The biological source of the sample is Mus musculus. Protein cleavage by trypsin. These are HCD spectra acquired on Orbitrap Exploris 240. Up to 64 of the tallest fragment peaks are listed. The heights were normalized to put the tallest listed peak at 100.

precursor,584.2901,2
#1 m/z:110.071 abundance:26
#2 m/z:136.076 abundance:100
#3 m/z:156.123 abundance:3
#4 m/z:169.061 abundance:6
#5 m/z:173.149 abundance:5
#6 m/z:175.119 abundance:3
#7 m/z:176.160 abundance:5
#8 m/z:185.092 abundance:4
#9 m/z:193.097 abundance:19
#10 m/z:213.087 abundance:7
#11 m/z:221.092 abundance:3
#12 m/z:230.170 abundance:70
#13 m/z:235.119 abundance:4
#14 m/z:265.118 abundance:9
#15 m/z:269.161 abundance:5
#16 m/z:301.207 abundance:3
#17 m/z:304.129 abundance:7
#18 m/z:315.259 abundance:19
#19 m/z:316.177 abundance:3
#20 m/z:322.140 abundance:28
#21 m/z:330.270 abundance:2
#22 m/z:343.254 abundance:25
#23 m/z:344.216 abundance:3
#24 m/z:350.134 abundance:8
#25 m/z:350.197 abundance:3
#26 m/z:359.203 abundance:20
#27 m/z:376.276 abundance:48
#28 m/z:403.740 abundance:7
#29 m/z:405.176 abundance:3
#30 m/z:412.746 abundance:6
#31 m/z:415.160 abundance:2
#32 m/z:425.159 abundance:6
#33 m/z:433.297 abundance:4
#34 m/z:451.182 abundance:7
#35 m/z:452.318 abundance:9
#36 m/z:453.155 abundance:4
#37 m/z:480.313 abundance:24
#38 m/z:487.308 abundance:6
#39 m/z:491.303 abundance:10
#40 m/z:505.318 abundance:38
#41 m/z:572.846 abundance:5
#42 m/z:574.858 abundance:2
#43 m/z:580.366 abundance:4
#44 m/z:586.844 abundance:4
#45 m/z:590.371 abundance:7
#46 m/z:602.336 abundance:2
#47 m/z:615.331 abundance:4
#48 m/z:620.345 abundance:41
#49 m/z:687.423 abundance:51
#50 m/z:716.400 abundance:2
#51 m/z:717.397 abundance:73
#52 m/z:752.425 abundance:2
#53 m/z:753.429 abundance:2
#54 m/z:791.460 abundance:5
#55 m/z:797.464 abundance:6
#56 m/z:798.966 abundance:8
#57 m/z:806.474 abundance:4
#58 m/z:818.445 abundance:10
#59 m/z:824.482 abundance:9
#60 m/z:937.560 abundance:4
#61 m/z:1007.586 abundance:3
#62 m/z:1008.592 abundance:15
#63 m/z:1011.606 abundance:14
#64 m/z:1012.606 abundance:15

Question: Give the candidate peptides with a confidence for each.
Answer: (+42.01)-SGYTPDEK(+229.16)
Match probability: 99%

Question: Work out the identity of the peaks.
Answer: immonium Y = 136.076, b2-H2O = 169.061, int PD-CO = 185.092, int GY-CO = 193.097, int PD = 213.087, int GY = 221.092, tag ion = 230.170, int YT = 265.118, a3 = 322.140, b3 = 350.134, y4-H2O 2+ = 350.197, y4 2+ = 359.203, y1 = 376.276, b4 = 451.182, y2-H2O = 487.308, y2 = 505.318, y3-H2O = 602.336, y3 = 620.345, y4 = 717.397, y5 = 818.445

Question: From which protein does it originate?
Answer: NADH dehydrogenase [ubiquinone] 1 beta subcomplex subunit 6 (Ndufb6, Q3UIU2), residues 2 to 9.

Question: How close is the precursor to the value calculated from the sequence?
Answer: The theoretical m/z is 584.2902, which gives an error of -0.2 ppm.

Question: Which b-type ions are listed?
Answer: b3 and b4.